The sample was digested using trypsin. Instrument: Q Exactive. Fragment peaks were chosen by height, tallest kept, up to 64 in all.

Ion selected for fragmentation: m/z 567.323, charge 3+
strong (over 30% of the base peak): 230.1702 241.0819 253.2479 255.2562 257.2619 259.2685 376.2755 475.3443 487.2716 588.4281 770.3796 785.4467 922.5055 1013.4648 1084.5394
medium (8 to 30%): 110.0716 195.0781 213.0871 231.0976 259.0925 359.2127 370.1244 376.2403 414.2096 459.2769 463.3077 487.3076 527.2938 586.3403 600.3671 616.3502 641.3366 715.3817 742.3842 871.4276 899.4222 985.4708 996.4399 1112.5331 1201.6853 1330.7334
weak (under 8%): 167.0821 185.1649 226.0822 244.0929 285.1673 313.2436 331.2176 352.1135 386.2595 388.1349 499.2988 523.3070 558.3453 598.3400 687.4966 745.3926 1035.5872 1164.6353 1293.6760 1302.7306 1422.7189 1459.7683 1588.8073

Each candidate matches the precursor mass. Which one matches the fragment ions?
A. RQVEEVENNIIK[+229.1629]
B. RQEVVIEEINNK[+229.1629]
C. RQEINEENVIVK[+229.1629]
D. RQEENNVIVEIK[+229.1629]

RQEINEENVIVK[+229.1629] (C). In terms of matched b and y ions, the counts are 2 for A, 3 for B, 12 for C and 3 for D.

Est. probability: 99%
Matched peaks:
230.1702	intact tag
285.1673	b2+
376.2755	y1+
414.2096	b3+
475.3443	y2+
499.2988	a4+
527.2938	b4+
588.4281	y3+
641.3366	b5+
687.4966	y4+
742.3842	a6+
770.3796	b6+
871.4276	a7+
899.4222	b7+
985.4708	a8+
996.4399	b8-NH3+
1013.4648	b8+
1084.5394	a9+
1112.5331	b9+